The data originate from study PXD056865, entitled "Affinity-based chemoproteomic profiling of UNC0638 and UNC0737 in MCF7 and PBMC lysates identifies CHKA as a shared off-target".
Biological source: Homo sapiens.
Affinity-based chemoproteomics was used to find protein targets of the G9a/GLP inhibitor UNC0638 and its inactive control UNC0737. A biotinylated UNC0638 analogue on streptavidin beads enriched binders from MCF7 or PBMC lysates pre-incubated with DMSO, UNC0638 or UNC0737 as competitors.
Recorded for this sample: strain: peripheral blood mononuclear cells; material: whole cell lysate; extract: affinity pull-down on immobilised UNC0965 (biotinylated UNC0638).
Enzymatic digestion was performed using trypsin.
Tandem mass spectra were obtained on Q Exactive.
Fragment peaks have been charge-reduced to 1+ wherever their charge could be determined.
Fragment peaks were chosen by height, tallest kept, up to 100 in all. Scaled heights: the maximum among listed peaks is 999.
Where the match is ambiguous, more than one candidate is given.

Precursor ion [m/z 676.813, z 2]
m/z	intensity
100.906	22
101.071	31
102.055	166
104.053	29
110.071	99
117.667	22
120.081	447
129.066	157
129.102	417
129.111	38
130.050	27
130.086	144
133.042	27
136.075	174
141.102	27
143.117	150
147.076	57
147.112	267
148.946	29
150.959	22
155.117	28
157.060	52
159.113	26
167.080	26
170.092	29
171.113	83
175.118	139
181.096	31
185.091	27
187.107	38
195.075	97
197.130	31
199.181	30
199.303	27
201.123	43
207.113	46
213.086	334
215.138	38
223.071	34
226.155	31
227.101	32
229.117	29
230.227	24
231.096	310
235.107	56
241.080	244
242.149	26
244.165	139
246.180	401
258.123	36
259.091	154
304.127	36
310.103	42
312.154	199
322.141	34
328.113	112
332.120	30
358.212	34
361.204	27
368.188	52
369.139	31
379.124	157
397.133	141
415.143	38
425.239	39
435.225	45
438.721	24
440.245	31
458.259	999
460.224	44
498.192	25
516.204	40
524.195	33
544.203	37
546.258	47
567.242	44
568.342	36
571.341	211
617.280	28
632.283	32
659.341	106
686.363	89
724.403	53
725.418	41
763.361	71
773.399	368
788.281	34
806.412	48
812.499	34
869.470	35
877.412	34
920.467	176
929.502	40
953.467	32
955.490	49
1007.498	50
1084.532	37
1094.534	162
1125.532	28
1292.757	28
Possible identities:
* EESSFSDIPDVK (prob. 99%)
Mods: none | Formula: C58H89N13O24 | Calculated monoisotopic mass: 1351.6143 Da | Explained intensity: 61% | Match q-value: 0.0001 | Taxon: Homo sapiens
Explained peaks:
| m/z | ion |
|---|---|
| 102.055 | a1 |
| 120.081 | F immonium |
| 129.102 | y1-H2O |
| 130.086 | y1-NH3 |
| 147.112 | y1 |
| 185.091 | int. PD-CO |
| 201.123 | int. DI-CO |
| 207.113 | int. SF-CO |
| 213.086 | int. PD |
| 229.117 | int. DI |
| 231.096 | a2 |
| 235.107 | int. SF |
| 241.080 | b2-H2O |
| 246.180 | y2 |
| 259.091 | b2 |
| 312.154 | int. PDV |
| 328.113 | b3-H2O |
| 361.204 | y3 |
| 415.143 | b4-H2O |
| 425.239 | int. IPDV |
| 440.245 | y4-H2O |
| 458.259 | y4 |
| 571.341 | y5 |
| 686.363 | y6 |
| 773.399 | y7 |
| 920.467 | y8 |
| 1007.498 | y9 |
| 1094.534 | y10 |